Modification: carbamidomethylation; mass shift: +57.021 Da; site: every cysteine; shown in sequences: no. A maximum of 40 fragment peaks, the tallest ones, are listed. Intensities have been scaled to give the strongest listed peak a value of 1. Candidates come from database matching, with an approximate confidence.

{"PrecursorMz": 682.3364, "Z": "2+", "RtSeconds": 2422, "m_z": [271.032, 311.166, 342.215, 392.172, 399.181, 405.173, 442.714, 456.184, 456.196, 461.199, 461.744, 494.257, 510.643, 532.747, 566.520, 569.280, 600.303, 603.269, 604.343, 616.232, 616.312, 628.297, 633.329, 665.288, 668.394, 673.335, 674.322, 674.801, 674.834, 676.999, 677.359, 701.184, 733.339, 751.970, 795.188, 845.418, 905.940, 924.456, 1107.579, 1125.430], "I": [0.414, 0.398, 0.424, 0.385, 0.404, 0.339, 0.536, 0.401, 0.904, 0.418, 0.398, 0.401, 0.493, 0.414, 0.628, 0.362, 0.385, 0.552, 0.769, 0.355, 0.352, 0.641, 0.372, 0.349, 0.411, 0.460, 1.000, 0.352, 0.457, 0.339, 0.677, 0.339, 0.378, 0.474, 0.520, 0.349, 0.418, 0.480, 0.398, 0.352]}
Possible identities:
1. KFENIYIGWGH | toss-up
Marked peaks: 399.181 y3+, 456.196 y4+, 569.280 y5+, 845.418 y7+, 673.335 parent-H2O++

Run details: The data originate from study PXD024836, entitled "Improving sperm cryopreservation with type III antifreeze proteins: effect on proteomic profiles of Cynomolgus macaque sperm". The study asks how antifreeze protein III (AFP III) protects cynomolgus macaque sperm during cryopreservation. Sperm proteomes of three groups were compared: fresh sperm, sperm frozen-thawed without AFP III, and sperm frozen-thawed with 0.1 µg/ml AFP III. The sample: organism: Macaca fascicularis; material: sperm. Protease for the digest: trypsin. The mass spectrometer used for acquisition was timsTOF Pro.